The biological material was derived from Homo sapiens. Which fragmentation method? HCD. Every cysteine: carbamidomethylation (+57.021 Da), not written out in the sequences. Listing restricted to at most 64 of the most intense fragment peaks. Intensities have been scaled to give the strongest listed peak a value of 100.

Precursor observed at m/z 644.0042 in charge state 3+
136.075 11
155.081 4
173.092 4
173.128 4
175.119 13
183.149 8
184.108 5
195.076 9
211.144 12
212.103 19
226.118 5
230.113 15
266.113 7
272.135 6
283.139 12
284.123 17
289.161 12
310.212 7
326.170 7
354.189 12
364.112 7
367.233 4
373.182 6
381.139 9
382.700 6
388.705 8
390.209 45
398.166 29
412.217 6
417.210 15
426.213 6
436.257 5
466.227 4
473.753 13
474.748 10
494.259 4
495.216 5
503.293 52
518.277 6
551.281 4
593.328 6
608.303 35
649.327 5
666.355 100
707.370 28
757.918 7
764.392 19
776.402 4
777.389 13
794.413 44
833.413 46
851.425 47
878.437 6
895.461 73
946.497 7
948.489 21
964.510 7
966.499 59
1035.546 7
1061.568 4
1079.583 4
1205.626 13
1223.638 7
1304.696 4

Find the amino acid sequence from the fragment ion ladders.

Precursor m/z 644.0042 at 3+ works out to 1928.991 Da neutral mass.

Stepping through the y ions from the C-terminus, beginning from water plus a proton (19.018):
y1 175.119: +156.101 = R
y2 289.161: +114.042 = N
y3 390.209: +101.048 = T
y4 503.293: +113.084 = L/I
y5 666.355: +163.062 = Y
y6 794.413: +128.058 = Q
y7 895.461: +101.048 = T
y8 966.499: +71.038 = A
y9 1079.583: +113.084 = L/I
y11 1223.638: +144.055 = a gap, perhaps G + S
The last y ion falls 706.36 short of MH+, which corresponds to a stretch that the mass alone does not identify

b series (read from the N-terminus; start 1.007, a proton):
b2 212.103: +211.096 = a gap, perhaps N + P
b3 283.139: +71.036 = A
b4 398.166: +115.027 = D
b5 495.216: +97.050 = P
b6 608.303: +113.087 = L/I
b7 707.370: +99.067 = V
b8 764.392: +57.022 = G
b9 851.425: +87.033 = S
b10 964.510: +113.085 = L/I
b11 1035.546: +71.036 = A

From these steps alone: <211.096>ADPLVGSLATQYLTNR. Leu and Ile weigh the same, so both are written L.

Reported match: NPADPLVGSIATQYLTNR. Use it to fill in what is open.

Gap 211.096 -> NP (211.096)
Peptide mass: 1928.996 Da (calculated).

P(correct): 0.85
Runners-up: PNADPLVGSIATQYLTNR - 0.15
Assignments (first sequence): 136.08 Y immonium, 155.08 int. AT-H2O, 173.09 int. AT, 175.12 y1, 183.15 int. PL-CO, 184.11 a2, 195.08 b2-NH3, 211.14 int. PL, 212.10 b2, 230.11 int. TQ, 266.11 b3-NH3, 272.14 y2-NH3, 283.14 b3, 284.12 int. PAD, 289.16 y2, 310.21 int. PLV, 326.17 int. DPL, 367.23 int. PLVG, 373.18 y3-NH3, 381.14 b4-NH3, 388.71 y6-H2O++, 390.21 y3, 398.17 b4, 474.75 y8-H2O++, 494.26 int. PADPL, 495.22 b5, 503.29 y4, 593.33 int. PADPLV, 608.30 b6, 649.33 y5-NH3, 666.36 y5, 707.37 b7, 757.92 y14-H2O++, 764.39 b8, 776.40 y6-H2O, 777.39 y6-NH3, 794.41 y6, 833.41 b9-H2O, 851.43 b9, 878.44 y7-NH3, 895.46 y7, 946.50 b10-H2O, 948.49 y8-H2O, 964.51 b10, 966.50 y8, 1035.55 b11, 1061.57 y9-H2O, 1079.58 y9, 1205.63 y11-H2O, 1223.64 y11, 1304.70 y12-H2O